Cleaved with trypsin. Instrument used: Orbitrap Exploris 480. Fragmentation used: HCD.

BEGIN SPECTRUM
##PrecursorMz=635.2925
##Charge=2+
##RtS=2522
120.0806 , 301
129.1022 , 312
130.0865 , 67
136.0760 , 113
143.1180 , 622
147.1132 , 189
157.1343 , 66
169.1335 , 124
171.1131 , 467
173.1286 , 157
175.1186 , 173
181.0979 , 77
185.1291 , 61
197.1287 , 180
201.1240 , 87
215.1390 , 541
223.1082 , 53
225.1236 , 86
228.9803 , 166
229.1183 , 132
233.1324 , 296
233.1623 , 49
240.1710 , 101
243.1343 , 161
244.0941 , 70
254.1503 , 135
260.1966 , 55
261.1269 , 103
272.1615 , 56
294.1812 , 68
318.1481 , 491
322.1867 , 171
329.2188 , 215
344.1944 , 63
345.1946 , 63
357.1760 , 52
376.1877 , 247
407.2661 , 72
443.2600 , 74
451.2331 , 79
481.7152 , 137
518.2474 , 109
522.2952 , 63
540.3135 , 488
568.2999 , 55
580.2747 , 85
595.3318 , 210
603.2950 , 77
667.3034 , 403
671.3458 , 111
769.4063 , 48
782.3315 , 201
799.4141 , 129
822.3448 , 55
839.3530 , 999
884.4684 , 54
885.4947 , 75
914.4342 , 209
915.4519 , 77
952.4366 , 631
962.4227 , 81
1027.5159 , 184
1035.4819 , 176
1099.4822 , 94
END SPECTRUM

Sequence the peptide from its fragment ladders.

Precursor m/z 635.2925, charge 2+, neutral mass 1268.570 Da.

y ions: C-terminus first, starting mass water plus a proton (19.018):
y1 175.1186: +156.1008 = R
y2 322.1867: +147.0681 = F
y3 451.2331: +129.0464 = E
y4 580.2747: +129.0416 = E
y5 667.3034: +87.0287 = S
y6 782.3315: +115.0281 = D
y7 839.3530: +57.0215 = G
y8 952.4366: +113.0836 = L/I
y9 1099.4822: +147.0456 = M(+15.99)
Last y ion to whole peptide (MH+): 170.10 = a gap that fits A + V, or G + L/I (order open)

b ladder from the N-terminus, baseline proton = 1.007:
b2 171.1131: +170.1058 = a gap that fits A + V, or G + L/I (order open)
b3 318.1481: +147.0350 = M(+15.99)

Sequence with mass gaps: (170.1058 Da)M[Oxidation]LGDSEEFR. Leu and Ile weigh the same, so both are written L.

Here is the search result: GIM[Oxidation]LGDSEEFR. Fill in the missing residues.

The gap of 170.1058 is GI, calculated 170.106.
The whole peptide comes to 1268.571 Da, against 1268.570 measured.

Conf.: very high
Explained peaks: 175.1186 y1+ +R, 322.1867 y2+ +F, 451.2331 y3+ +E, 580.2747 y4+ +E, 667.3034 y5+ +S, 782.3315 y6+ +D, 839.3530 y7+ +G, 952.4366 y8+ +L, 1099.4822 y9+ +M[Oxidation], 171.1131 b2+ +GI, 318.1481 b3+ +M[Oxidation], 254.1503 b3-CH4SO+, 143.1180 a2+, 603.2950 p-CH4SO++, 233.1324 internal-IM[Oxidation]-CO, 261.1269 internal-IM[Oxidation], 120.0806 immonium F